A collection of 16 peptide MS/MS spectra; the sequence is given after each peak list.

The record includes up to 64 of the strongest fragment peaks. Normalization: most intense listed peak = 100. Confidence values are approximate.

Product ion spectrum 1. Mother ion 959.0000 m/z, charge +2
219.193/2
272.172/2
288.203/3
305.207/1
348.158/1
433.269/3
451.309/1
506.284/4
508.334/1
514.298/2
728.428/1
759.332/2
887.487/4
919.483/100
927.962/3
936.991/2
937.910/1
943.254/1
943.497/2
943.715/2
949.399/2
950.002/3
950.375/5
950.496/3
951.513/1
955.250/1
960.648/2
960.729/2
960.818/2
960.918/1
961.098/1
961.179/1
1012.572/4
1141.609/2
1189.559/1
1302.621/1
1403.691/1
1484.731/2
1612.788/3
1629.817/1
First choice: [+304.2054]-QSFYETEITPEIR
Confidence: probable
Cleavages seen: 4 of 12
Explained peaks: precursor-NH3^2+ = 950.496 | y(2) = 288.203 | b(1) = 433.269 | precursor-H2O^2+ = 950.002 | b(11)-NH3 = 1612.788 | y(12) = 1484.731 | y(4) = 514.298 | b(9) = 1403.691 | b(7) = 1189.559 | y(6) = 728.428 | b(11) = 1629.817

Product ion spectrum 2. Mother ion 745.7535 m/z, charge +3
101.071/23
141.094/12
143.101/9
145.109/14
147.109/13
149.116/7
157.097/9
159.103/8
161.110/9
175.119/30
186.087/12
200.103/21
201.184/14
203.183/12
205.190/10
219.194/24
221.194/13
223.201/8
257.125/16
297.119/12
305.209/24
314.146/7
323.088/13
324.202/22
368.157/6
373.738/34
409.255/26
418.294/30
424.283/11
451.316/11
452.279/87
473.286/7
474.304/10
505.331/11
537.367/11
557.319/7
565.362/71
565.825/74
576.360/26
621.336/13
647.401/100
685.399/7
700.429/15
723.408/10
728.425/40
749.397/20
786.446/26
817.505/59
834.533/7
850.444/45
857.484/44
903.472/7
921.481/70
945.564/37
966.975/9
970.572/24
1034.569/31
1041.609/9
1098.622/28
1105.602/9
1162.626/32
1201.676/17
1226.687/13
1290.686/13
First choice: [+304.2054]-ISAAVAQQGAIATQM[+15.9949]SLVR
Confidence: secure
Cleavages seen: 15 of 18
Explained peaks: b(4) = 647.401 | y(8) = 921.481 | b(6) = 817.505 | y(7) = 850.444 | y(8)-CH4SO = 857.484 | b(7) = 945.564 | y(11) = 1162.626 | y(9) = 1034.569 | b(1) = 418.294 | y(1) = 175.119 | y(11)-CH4SO = 1098.622 | b(3) = 576.360 | y(7)-CH4SO = 786.446 | y(9)-CH4SO = 970.572 | Q immonium = 101.071 | y(6) = 749.397 | b(10) = 1201.676 | int. QGA = 257.125 | y(5) = 621.336 | y(12)-CH4SO = 1226.687 | y(12) = 1290.686 | b(2) = 505.331 | y(4) = 474.304 | y(10) = 1105.602 | y(10)-CH4SO = 1041.609 | y(8)-H2O = 903.472 | y(6)-CH4SO = 685.399 | int. QQG = 314.146

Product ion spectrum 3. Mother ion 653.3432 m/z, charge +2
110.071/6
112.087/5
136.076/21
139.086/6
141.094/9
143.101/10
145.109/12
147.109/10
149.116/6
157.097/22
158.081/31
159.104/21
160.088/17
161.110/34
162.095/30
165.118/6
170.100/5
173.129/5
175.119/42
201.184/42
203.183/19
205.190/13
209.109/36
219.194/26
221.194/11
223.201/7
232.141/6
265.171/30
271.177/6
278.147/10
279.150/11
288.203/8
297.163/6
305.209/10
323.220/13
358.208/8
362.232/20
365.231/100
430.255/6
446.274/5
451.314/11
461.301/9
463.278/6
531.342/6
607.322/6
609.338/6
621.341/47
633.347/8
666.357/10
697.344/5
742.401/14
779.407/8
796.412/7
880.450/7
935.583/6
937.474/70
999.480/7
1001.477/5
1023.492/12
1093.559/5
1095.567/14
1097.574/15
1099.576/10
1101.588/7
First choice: [+304.2054]-GTSM[+15.9949]YASLR
Confidence: probable
Cleavages seen: 6 of 8
Explained peaks: precursor-CH4SO^2+ = 621.341 | y(1) = 175.119 | Y immonium = 136.076 | b(1) = 362.232 | y(7)-CH4SO = 779.407 | y(3)-NH3 = 358.208 | b(4)-CH4SO = 633.347 | y(2) = 288.203 | b(5)-CH4SO = 796.412 | y(8)-CH4SO = 880.450 | y(5) = 609.338 | y(2)-NH3 = 271.177 | b(2) = 463.278 | b(4) = 697.344 | R-NH3 immonium = 112.087 | y(4) = 446.274

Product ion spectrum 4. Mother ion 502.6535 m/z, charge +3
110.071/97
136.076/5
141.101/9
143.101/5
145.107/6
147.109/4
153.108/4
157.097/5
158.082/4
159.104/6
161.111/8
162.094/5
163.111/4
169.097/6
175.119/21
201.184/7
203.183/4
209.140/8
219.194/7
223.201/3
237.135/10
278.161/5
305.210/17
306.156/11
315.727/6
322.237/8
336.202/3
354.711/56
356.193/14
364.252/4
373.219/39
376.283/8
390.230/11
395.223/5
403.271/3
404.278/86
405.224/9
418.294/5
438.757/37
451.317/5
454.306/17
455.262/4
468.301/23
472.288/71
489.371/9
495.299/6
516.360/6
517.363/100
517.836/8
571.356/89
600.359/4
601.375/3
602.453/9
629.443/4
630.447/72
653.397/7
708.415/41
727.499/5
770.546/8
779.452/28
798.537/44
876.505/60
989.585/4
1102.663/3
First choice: [+304.2054]-VLLPAHVVPTR
Confidence: secure
Cleavages seen: 9 of 10
Explained peaks: b(2) = 517.363 | H immonium = 110.071 | y(5) = 571.356 | b(1) = 404.278 | b(3) = 630.447 | y(4) = 472.288 | y(8) = 876.505 | y(6)^2+ = 354.711 | b(5) = 798.537 | y(6) = 708.415 | y(3) = 373.219 | y(8)^2+ = 438.757 | y(7) = 779.452 | b(6)^2+ = 468.301 | y(1) = 175.119 | cleaved tag = 305.210 | y(3)-NH3 = 356.193 | int. PAH = 306.156 | y(7)^2+ = 390.230 | int. HV = 237.135 | int. PA-CO = 141.101 | a(2) = 489.371 | int. PAHV = 405.224 | a(3) = 602.453 | int. HV-CO = 209.140 | a(1) = 376.283 | b(7)^2+ = 517.836 | a(5) = 770.546 | y(9)^2+ = 495.299 | int. PA = 169.097 | b(4) = 727.499 | y(4)-NH3 = 455.262 | y(9) = 989.585 | int. HVV = 336.202 | y(10) = 1102.663

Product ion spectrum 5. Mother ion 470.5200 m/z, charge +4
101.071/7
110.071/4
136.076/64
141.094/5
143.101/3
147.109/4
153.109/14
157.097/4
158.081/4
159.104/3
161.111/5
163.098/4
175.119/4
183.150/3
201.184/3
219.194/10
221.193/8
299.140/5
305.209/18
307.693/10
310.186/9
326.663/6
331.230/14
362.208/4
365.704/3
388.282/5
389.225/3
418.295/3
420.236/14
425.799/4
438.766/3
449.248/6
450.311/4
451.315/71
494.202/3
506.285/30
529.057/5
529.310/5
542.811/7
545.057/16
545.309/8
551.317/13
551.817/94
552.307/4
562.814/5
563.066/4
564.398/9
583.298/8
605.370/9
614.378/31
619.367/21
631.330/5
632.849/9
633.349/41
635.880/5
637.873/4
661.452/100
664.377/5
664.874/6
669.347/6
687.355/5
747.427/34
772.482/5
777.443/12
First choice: [+304.2054]-DYSK[+304.2054]YYK[+304.2054]
Confidence: secure
Cleavages seen: 6 of 6
Explained peaks: b(4)^2+ = 551.817 | y(1) = 451.315 | Y immonium = 136.076 | b(5)^2+ = 633.349 | y(2) = 614.378 | cleaved tag = 305.209 | b(1) = 420.236 | y(3) = 777.443 | y(2)^2+ = 307.693 | y(4)^2+ = 605.370 | b(2) = 583.298 | b(4)-H2O^2+ = 542.811 | y(3)^2+ = 389.225

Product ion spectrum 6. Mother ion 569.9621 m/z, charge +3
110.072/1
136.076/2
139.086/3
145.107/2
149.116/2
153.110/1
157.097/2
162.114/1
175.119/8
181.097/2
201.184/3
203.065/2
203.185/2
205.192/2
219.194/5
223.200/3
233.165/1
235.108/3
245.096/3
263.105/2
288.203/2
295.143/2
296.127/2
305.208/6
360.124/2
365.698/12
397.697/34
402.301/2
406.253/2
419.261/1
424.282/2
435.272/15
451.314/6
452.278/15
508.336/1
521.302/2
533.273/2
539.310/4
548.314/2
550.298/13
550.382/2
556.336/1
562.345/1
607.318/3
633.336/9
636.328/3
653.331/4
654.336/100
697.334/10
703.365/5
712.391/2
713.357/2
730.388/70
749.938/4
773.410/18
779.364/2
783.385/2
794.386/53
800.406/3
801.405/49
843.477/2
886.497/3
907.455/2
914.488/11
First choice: [+304.2054]-FSDFLPM[+15.9949]DFLR
Confidence: secure
Cleavages seen: 10 of 10
Explained peaks: b(3) = 654.336 | y(6)-CH4SO = 730.388 | y(6) = 794.386 | b(4) = 801.405 | y(6)^2+ = 397.697 | a(4) = 773.410 | b(1) = 452.278 | y(3) = 435.272 | y(4) = 550.298 | y(6)-CH4SO^2+ = 365.698 | b(5) = 914.488 | y(5) = 697.334 | y(5)-CH4SO = 633.336 | y(1) = 175.119 | b(2) = 539.310 | int. PM[+15.9949] = 245.096 | b(3)-H2O = 636.328 | a(5) = 886.497 | int. DF-CO = 235.108 | a(1) = 424.282 | int. SD = 203.065 | b(2)-H2O = 521.302 | y(2) = 288.203 | int. PM[+15.9949]D = 360.124 | y(4)-NH3 = 533.273 | int. DF = 263.105 | y(7)-CH4SO = 843.477

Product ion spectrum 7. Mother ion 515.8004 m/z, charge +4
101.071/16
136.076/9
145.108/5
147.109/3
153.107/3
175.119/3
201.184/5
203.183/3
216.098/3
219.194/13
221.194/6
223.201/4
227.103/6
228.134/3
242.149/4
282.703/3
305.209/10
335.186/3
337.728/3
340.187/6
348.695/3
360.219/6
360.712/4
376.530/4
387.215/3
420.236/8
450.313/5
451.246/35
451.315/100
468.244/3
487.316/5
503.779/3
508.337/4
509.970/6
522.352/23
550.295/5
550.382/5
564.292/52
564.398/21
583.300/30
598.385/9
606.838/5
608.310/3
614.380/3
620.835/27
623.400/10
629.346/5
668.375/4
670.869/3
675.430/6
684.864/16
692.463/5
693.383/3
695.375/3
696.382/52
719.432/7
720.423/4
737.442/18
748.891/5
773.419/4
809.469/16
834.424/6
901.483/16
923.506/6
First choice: [+304.2054]-M[+15.9949]AHLQPELQQIK[+304.2054]
Confidence: secure
Cleavages seen: 7 of 11
Explained peaks: y(1) = 451.315 | b(7)^2+ = 564.292 | b(5)^2+ = 451.246 | b(8)^2+ = 620.835 | y(2) = 564.398 | b(5) = 901.483 | Q immonium = 101.071 | b(9)^2+ = 684.864 | cleaved tag = 305.209 | int. PE = 227.103 | int. PEL = 340.187 | y(3)-NH3 = 675.430 | y(3) = 692.463 | b(10)^2+ = 748.891 | b(4) = 773.419 | int. LQ = 242.149 | y(2)^2+ = 282.703 | b(4)^2+ = 387.215 | int. LQPE = 468.244

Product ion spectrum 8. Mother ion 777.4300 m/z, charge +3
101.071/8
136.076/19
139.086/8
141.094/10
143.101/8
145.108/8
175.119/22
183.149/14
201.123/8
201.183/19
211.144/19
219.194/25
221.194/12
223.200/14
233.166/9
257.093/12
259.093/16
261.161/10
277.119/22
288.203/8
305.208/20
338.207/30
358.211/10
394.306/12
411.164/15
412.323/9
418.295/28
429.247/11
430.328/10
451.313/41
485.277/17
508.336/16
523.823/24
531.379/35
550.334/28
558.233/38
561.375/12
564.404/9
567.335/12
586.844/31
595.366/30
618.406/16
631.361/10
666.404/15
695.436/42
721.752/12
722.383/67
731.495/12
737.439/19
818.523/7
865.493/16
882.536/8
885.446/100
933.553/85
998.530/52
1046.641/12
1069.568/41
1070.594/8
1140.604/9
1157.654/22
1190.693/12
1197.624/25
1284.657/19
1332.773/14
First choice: [+304.2054]-LISLSDLSGAALYGDYVLR
Confidence: secure
Cleavages seen: 16 of 18
Explained peaks: y(7) = 885.446 | b(6) = 933.553 | y(6) = 722.383 | y(8) = 998.530 | y(9) = 1069.568 | b(2) = 531.379 | b(1) = 418.295 | y(4) = 550.334 | y(11) = 1197.624 | y(1) = 175.119 | y(12) = 1284.657 | Y immonium = 136.076 | b(3) = 618.406 | b(11) = 1332.773 | b(7) = 1046.641 | b(9) = 1190.693 | b(4) = 731.495 | y(10) = 1140.604 | int. IS = 201.123 | y(2) = 288.203 | b(5) = 818.523

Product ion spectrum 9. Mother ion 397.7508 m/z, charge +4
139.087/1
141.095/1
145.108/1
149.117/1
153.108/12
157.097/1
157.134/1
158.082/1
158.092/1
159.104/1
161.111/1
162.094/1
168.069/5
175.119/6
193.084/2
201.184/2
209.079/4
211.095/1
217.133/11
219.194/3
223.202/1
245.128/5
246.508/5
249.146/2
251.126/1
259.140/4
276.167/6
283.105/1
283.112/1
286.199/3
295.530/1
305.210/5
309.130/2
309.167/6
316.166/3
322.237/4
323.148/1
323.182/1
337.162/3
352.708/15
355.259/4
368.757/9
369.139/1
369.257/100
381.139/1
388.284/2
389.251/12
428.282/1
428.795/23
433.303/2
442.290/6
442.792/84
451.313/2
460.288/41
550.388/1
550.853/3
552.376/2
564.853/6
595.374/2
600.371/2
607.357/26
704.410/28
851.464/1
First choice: [+304.2054]-K[+304.2054]FPFAITR
Confidence: secure
Cleavages seen: 7 of 7
Explained peaks: b(1)^2+ = 369.257 | b(2)^2+ = 442.792 | y(4) = 460.288 | y(6) = 704.410 | y(5) = 607.357 | y(6)^2+ = 352.708 | y(3) = 389.251 | int. FP-CO = 217.133 | y(1) = 175.119 | y(2) = 276.167 | b(4)^2+ = 564.853 | cleaved tag = 305.210 | int. FP = 245.128 | y(2)-NH3 = 259.140 | int. PFA = 316.166 | b(5)^2+ = 600.371 | y(1)-NH3 = 158.092

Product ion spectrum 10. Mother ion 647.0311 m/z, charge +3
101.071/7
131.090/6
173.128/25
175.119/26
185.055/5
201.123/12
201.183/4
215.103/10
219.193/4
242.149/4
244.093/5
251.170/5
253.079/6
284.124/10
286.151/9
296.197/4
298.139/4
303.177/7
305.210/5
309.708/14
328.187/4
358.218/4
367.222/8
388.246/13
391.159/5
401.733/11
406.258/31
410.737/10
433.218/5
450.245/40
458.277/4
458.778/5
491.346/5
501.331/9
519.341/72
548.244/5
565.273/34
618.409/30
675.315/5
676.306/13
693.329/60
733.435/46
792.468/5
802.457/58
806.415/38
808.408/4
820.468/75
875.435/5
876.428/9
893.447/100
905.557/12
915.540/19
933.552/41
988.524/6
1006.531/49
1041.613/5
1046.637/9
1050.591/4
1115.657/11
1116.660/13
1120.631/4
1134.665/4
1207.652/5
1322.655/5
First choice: [+304.2054]-TIVDSLLSLQDFQR
Confidence: secure
Cleavages seen: 13 of 13
Explained peaks: y(7) = 893.447 | b(5) = 820.468 | b(2) = 519.341 | y(5) = 693.329 | b(5)-H2O = 802.457 | y(8) = 1006.531 | b(4) = 733.435 | b(6) = 933.552 | y(3) = 450.245 | y(6) = 806.415 | y(4) = 565.273 | b(1) = 406.258 | b(3) = 618.409 | y(1) = 175.119 | int. SL-CO = 173.128 | b(6)-H2O = 915.540 | b(8)-H2O isotope = 1116.660 | y(5)-NH3 = 676.306 | int. SL = 201.123 | a(6) = 905.557 | b(8)-H2O = 1115.657 | int. VD = 215.103 | b(2)-H2O = 501.331 | b(7) = 1046.637 | y(2)-NH3 = 286.151 | y(7)-NH3 = 876.428 | Q immonium = 101.071 | y(2) = 303.177 | y(8)-H2O = 988.524 | y(5)-H2O = 675.315 | y(7)-H2O = 875.435 | y(4)-NH3 = 548.244 | int. QD = 244.093 | a(2) = 491.346 | y(3)-NH3 = 433.218 | int. QDF = 391.159 | cleaved tag = 305.210 | int. IVD = 328.187 | int. LQ = 242.149

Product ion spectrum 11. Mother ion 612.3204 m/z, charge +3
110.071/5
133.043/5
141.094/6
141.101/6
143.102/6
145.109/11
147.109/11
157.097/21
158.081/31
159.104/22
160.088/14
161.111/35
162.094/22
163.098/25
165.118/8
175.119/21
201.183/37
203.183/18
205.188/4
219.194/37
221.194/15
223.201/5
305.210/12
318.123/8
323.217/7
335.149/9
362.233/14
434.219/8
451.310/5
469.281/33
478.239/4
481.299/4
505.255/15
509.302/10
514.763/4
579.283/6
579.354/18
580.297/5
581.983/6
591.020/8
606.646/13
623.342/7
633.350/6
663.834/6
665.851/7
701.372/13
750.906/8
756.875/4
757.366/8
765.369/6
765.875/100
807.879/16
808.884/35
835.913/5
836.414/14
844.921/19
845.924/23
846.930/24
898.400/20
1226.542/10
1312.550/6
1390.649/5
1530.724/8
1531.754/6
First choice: [+304.2054]-GFNC[+57.0215]DK[+304.2054]AVC[+57.0215]R
Confidence: secure
Cleavages seen: 8 of 9
Explained peaks: y(5)^2+ = 469.281 | y(1) = 175.119 | b(5) = 898.400 | y(4) = 505.255 | b(1) = 362.233 | b(7)^2+ = 701.372 | precursor-NH3^3+ = 606.646 | cleaved tag = 305.210 | b(2) = 509.302 | y(2) = 335.149 | y(2)-NH3 = 318.123 | y(3) = 434.219 | b(8)^2+ = 750.906 | b(6)^2+ = 665.851 | b(3) = 623.342 | y(8)^2+ = 663.834 | b(4)-H2O = 765.369 | C(cam) immonium = 133.043

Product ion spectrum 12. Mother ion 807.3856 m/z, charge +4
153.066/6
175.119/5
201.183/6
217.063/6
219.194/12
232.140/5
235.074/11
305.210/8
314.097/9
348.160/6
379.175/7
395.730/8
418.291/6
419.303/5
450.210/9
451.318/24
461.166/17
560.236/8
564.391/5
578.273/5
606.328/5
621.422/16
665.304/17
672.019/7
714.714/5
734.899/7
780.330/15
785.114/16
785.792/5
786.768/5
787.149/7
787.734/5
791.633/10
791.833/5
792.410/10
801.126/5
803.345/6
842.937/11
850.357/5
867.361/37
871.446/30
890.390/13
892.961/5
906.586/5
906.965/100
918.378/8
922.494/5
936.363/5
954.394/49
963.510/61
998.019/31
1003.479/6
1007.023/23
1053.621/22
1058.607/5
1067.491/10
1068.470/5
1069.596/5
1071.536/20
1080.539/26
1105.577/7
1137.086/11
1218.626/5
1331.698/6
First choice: [+304.2054]-AETIAAEDILHDTGAISM[+15.9949]ISSDSQAM[+15.9949]GR
Confidence: secure
Cleavages seen: 18 of 27
Explained peaks: b(15)^2+ = 906.965 | b(16)^2+ = 963.510 | y(9) = 954.394 | y(8) = 867.361 | b(17)-H2O^2+ = 998.019 | b(14)^2+ = 871.446 | b(18)^2+ = 1080.539 | b(17)^2+ = 1007.023 | b(18)-H2O^2+ = 1071.536 | y(6) = 665.304 | y(7) = 780.330 | y(9)-CH4SO = 890.390 | b(13)^2+ = 842.937 | b(19)^2+ = 1137.086 | int. SM[+15.9949] = 235.074 | b(12)^2+ = 792.410 | y(10) = 1067.491 | y(4) = 450.210 | cleaved tag = 305.210 | b(11)^2+ = 734.899 | y(3) = 379.175 | b(8) = 1105.577 | int. ISM[+15.9949] = 348.160 | int. SM[+15.9949]-H2O = 217.063 | y(10)-CH4SO = 1003.479 | y(2) = 232.140 | y(1) = 175.119 | y(5) = 578.273

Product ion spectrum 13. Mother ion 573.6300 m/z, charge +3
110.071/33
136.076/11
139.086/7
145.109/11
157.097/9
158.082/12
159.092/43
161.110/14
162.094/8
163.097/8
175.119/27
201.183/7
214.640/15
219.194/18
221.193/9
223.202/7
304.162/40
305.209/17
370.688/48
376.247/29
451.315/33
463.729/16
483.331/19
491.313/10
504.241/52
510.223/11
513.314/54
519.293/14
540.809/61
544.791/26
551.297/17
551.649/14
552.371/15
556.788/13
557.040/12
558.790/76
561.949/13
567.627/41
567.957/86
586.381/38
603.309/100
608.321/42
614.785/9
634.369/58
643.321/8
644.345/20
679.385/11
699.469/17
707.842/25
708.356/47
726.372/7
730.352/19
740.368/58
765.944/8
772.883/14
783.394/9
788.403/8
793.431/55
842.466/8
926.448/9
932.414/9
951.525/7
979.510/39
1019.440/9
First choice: [+304.2054]-SVSTNWHVAEER
Confidence: secure
Cleavages seen: 8 of 11
Explained peaks: y(5) = 603.309 | precursor-NH3^3+ = 567.957 | b(7)^2+ = 558.790 | y(6) = 740.368 | b(5) = 793.431 | y(4) = 504.241 | y(6)^2+ = 370.688 | b(10)^2+ = 708.356 | W immonium = 159.092 | b(8)^2+ = 608.321 | precursor-H2O^3+ = 567.627 | y(2) = 304.162 | b(6) = 979.510 | H immonium = 110.071 | y(1) = 175.119 | y(7)^2+ = 463.729 | b(11)^2+ = 772.883 | b(4) = 679.385 | b(2) = 491.313 | y(7) = 926.448 | y(10)^2+ = 614.785 | a(6) = 951.525

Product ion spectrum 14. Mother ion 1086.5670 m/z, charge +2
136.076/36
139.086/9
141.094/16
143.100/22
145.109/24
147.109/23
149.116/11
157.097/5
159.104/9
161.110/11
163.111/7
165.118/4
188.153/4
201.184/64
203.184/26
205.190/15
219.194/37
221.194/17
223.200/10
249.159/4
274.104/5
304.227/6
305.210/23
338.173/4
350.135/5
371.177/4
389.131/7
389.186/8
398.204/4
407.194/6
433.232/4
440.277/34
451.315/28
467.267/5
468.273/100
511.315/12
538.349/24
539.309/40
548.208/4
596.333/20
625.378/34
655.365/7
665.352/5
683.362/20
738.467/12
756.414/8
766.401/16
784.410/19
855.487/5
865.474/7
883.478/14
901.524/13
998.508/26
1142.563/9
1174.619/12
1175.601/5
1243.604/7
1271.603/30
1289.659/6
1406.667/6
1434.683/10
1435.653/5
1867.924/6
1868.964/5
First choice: [+304.2054]-YAGSTVDSGEYLSSK[+304.2054]
Confidence: secure
Cleavages seen: 13 of 14
Explained peaks: b(1) = 468.273 | b(2) = 539.309 | Y immonium = 136.076 | y(3) = 625.378 | a(1) = 440.277 | b(10) = 1271.603 | y(1) = 451.315 | b(7) = 998.508 | y(2) = 538.349 | cleaved tag = 305.210 | b(3) = 596.333 | b(4) = 683.362 | b(5) = 784.410 | b(5)-H2O = 766.401 | b(6) = 883.478 | y(5) = 901.524 | a(2) = 511.315 | y(4) = 738.467 | y(8) = 1174.619 | b(9) = 1142.563 | a(5) = 756.414 | a(4) = 655.365 | int. DSGE = 389.131 | a(10) = 1243.604 | b(6)-H2O = 865.474 | y(9) = 1289.659 | a(6) = 855.487 | int. GEY = 350.135 | b(4)-H2O = 665.352 | int. SGE = 274.104

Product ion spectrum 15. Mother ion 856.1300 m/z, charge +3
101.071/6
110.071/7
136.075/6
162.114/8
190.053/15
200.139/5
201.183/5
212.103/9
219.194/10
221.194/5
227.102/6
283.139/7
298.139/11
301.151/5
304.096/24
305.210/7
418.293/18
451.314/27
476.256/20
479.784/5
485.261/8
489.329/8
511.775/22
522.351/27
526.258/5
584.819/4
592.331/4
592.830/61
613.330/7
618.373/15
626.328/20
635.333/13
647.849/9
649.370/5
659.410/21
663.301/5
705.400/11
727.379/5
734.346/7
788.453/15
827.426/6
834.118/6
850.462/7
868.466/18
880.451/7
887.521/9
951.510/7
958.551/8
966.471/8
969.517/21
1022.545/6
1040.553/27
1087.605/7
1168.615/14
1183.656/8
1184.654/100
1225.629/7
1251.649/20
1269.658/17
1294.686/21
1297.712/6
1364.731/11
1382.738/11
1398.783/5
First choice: [+304.2054]-IAESYTAQTIPEAVEHAK[+304.2054]
Confidence: secure
Cleavages seen: 17 of 17
Explained peaks: y(8) = 1184.654 | y(8)^2+ = 592.830 | y(1) = 451.314 | y(2) = 522.351 | b(7) = 1040.553 | y(3) = 659.410 | b(6) = 969.517 | b(9)-H2O = 1251.649 | b(5) = 868.466 | b(1) = 418.293 | b(9) = 1269.658 | y(4) = 788.453 | b(3) = 618.373 | b(8) = 1168.615 | b(10) = 1382.738 | b(4) = 705.400 | int. PEA = 298.139 | b(10)-H2O = 1364.731 | y(5) = 887.521 | b(2) = 489.329 | y(6) = 958.551 | cleaved tag = 305.210 | H immonium = 110.071 | b(6)-H2O = 951.510 | int. TAQ-H2O = 283.139 | y(7) = 1087.605 | precursor-NH3^3+ = 850.462 | Y immonium = 136.075 | Q immonium = 101.071 | b(7)-H2O = 1022.545 | int. PE = 227.102 | y(10) = 1398.783 | y(9)^2+ = 649.370 | y(6)^2+ = 479.784 | int. TAQ = 301.151

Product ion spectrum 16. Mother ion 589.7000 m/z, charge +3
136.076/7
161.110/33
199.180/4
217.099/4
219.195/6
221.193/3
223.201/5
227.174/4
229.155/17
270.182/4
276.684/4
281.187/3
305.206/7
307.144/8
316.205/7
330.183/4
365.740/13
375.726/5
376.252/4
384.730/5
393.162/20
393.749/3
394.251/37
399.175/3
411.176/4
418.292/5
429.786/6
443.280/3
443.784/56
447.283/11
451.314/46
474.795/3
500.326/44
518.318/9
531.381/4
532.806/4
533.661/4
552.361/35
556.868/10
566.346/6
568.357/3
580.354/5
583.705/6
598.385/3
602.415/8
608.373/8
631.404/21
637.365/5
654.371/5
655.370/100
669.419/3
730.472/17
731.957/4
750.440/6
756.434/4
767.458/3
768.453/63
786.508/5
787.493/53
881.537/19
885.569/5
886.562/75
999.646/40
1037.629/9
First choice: [+42.0106]-LK[+304.2054]AAGVLSTEK[+304.2054]
Confidence: probable
Cleavages seen: 6 of 10
Explained peaks: b(6) = 886.562 | b(6)^2+ = 443.784 | b(5) = 787.493 | y(1) = 451.314 | b(7)^2+ = 500.326 | b(7) = 999.646 | b(5)^2+ = 394.251 | b(4) = 730.472 | b(4)^2+ = 365.740 | y(2) = 580.354 | int. GVL = 270.182

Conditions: Species sampled: Phaeodactylum tricornutum. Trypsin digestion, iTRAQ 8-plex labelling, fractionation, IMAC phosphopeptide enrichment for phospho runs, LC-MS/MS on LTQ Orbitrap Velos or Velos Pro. Enzyme used for proteolysis: trypsin. The mass spectrometer used for acquisition was LTQ Orbitrap Velos.